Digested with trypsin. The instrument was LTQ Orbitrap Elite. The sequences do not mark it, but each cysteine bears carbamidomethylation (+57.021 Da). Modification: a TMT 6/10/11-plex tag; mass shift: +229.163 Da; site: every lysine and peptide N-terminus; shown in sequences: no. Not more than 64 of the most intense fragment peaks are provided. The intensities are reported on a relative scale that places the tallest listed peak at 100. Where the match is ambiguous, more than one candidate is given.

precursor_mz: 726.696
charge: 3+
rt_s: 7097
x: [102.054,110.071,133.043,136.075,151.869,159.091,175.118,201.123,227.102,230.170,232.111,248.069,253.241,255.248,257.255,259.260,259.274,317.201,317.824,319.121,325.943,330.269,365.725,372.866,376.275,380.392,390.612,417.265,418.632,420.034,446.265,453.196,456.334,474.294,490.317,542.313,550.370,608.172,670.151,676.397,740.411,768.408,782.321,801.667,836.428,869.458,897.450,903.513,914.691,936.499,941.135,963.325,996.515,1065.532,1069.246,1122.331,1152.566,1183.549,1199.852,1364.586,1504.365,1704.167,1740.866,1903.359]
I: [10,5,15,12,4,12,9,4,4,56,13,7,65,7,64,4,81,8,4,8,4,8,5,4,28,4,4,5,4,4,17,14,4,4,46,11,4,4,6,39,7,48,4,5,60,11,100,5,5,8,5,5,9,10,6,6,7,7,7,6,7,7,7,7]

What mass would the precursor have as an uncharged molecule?
2177.066 Da, the result of (m/z minus 1.00728) times 3.

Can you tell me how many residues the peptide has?
Number of residues: 14.

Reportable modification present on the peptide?
No.

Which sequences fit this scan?
1. SQPPEEVSCVCWNK: 0.99

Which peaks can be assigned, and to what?
376.28 [y1+]; 490.32 [y2+]; 676.40 [y3+]; 836.43 [y4+]; 317.20 [b1+]; 542.31 [b3+]; 768.41 [b5+]; 897.45 [b6+]; 996.52 [b7+]; 1065.53 [b8-H2O+]; 417.27 [a2+]; 740.41 [a5+]; 869.46 [a6+]; 453.20 [internal-PPEE]; 102.05 [Imm-E]; 133.04 [Imm-C(cam)]; 159.09 [Imm-W]; 230.17 [cleaved tag]

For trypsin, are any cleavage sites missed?
None present.